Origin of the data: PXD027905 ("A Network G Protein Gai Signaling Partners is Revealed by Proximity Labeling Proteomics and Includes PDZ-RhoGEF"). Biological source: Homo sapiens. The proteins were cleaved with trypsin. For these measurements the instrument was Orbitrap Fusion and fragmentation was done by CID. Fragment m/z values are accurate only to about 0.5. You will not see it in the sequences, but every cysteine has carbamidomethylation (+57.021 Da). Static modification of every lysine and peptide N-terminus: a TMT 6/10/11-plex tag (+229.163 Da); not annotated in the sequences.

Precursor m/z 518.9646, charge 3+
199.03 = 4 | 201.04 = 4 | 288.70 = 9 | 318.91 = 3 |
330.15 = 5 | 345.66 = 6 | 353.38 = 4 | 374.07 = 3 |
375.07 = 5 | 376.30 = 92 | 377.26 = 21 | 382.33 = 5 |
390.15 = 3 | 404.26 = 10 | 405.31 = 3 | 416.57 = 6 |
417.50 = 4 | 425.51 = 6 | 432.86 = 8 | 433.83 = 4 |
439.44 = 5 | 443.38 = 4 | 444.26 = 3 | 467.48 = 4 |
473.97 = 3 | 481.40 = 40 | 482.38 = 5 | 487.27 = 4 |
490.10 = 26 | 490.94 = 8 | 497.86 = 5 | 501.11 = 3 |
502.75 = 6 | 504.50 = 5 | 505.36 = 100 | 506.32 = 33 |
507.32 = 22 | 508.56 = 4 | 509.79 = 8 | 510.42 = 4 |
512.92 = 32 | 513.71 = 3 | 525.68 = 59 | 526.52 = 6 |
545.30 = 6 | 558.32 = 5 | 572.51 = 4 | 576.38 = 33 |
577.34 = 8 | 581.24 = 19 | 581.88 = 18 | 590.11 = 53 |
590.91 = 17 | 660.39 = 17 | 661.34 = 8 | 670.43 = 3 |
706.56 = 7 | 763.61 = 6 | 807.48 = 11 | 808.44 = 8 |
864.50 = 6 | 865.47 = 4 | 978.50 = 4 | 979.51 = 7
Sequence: YISIGSEAEK
Est. probability: 99%
Calculated mass: 1553.8707 Da
Error: +0.8 ppm
Protein: Leucyl-cystinyl aminopeptidase (LNPEP, Q9UIQ6)
Location: 881-890
Precursor neutral mass: 1553.872 Da
Matched peaks: {"288.70": "y(3)++", "376.30": "y(1)", "377.26": "y(1) 13C", "382.33": "b(5)++", "481.40": "b(7)-H2O++", "490.10": "b(7)++", "505.36": "y(2)", "512.92": "prec-H2O+++", "525.68": "b(8)++ or y(8)++", "558.32": "y(3)-H2O", "576.38": "y(3)", "577.34": "y(3) 13C", "581.88": "y(9)++", "590.11": "b(9)++", "706.56": "b(4)", "763.61": "b(5)", "979.51": "b(7)"}